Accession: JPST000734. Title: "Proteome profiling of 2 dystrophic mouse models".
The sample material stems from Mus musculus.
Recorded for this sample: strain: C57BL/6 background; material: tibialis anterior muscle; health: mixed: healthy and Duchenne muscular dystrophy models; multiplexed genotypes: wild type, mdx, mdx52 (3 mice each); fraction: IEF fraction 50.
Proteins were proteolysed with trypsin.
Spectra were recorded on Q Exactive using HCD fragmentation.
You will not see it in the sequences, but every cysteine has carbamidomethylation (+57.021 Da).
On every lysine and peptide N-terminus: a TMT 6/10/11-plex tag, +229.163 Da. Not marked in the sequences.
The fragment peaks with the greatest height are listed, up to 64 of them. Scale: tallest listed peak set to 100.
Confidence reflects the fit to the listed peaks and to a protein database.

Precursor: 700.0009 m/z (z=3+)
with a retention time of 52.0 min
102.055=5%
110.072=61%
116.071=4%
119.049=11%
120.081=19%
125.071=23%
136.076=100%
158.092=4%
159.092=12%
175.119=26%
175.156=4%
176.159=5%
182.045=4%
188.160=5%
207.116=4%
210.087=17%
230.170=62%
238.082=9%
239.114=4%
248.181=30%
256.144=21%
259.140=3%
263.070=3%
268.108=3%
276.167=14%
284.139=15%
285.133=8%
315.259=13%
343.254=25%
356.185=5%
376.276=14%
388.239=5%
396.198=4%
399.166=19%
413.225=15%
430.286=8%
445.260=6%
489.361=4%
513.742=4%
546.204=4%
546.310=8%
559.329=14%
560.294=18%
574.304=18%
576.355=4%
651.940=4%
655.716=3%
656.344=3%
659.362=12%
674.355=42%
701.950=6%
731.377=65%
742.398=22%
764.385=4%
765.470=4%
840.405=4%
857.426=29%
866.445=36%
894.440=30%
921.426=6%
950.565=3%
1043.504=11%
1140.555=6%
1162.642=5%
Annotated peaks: 102.055 = imm E, 110.072 = imm H, 120.081 = imm F, 136.076 = imm Y, 158.092 = y1-NH3, 159.092 = imm W, 175.119 = y1, 207.116 = y3 2+, 230.170 = cleaved tag, 239.114 = internal HT, 256.144 = internal PW-CO, 259.140 = y2-NH3, 263.070 = internal DM(+15.99), 276.167 = y2, 284.139 = internal PW, 285.133 = internal FH, 315.259 = a1, 343.254 = b1, 396.198 = y3-NH3, 399.166 = internal PWD, 413.225 = y3, 430.286 = b2, 546.204 = internal PWDM(+15.99), 559.329 = b3, 560.294 = y4, 656.344 = b4-H2O, 659.362 = y5, 674.355 = b4, 731.377 = b5, 742.398 = y6-CH4SO, 857.426 = y7-CH4SO, 866.445 = a6, 894.440 = b6, 921.426 = y7, 1043.504 = y8-CH4SO, 1140.555 = y9-CH4SO
Peptide: ISEDGYPWDM(+15.99)VFHTR
Match confidence: 0.99
Modified residues: oxidation on M10 | Molecular formula: C92[13C]4H137N22[15N]O28S | Theoretical neutral mass: 2096.9829 Da | Precursor error: -1.0 ppm | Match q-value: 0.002 | From protein: Dimethylaniline monooxygenase [N-oxide-forming] 2 (Fmo2, Q8K2I3) | Residues: 224-238